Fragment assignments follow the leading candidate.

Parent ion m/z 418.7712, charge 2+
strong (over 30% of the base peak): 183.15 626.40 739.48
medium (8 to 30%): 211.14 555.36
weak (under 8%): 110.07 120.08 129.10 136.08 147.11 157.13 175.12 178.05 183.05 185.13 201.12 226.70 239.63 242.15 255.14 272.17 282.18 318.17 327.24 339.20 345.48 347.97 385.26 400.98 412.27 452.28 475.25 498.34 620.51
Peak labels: 175.12 (y1 +R); 272.17 (y2 +P); 385.26 (y3 +I); 498.34 (y4 +I); 555.36 (y5 +G); 626.40 (y6 +A); 739.48 (y7 +L); 211.14 (b2 +PL); 282.18 (b3 +A); 339.20 (b4 +G); 452.28 (b5 +I); 255.14 (y2-NH3); 183.15 (a2); 157.13 (int. LA-CO); 185.13 (int. LA); 242.15 (int. LAG)
Rank 1: PLAGIIPR (confidence 99%)
PTMs: none; Error: -0.2 ppm; Intensity explained: 89%; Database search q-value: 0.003; From protein: Kinesin-like protein KIF11 (KIF11, P52732); Location: 131-138; Order not shown by the fragments: none

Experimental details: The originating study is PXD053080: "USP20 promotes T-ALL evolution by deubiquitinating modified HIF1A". Species: Homo sapiens. Recorded for this sample: material: cell lysate immunoprecipitate; genotype: USP20-Flag overexpression; treatment: control IgG pull-down. Peptides were produced with trypsin as the protease. Measurements were performed with Orbitrap Exploris 480 as the instrument. Fragment peaks have been charge-reduced to 1+ wherever their charge could be determined.